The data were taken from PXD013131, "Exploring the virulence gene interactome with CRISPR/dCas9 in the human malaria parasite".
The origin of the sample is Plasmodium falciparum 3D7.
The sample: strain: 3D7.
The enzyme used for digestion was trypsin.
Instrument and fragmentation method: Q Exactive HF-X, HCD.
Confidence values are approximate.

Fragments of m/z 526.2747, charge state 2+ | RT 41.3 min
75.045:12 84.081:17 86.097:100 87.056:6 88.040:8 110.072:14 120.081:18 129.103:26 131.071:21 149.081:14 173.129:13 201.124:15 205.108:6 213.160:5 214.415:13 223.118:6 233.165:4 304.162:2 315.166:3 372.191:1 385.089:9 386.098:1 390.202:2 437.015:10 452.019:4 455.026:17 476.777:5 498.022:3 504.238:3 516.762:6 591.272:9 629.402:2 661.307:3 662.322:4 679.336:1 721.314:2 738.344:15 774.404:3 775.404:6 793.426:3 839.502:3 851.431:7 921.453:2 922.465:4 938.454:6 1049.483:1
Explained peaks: K-NH3 immonium = 84.08, L/I immonium = 86.10, N immonium = 87.06, F immonium = 120.08, y1-H2O = 129.10, a2 = 173.13, b2 = 201.12, y3-H2O = 372.19, y3 = 390.20, y4 = 504.24, y5 = 591.27, y6-NH3 = 721.31, y6 = 738.34, y7 = 851.43, y8 = 938.45
Best match: ISIFSNNEK
P(correct): 99%
Mods: none
Calculated monoisotopic mass: 1050.5346 Da
Mass error: +0.3 ppm
Bonds covered: 6 of 8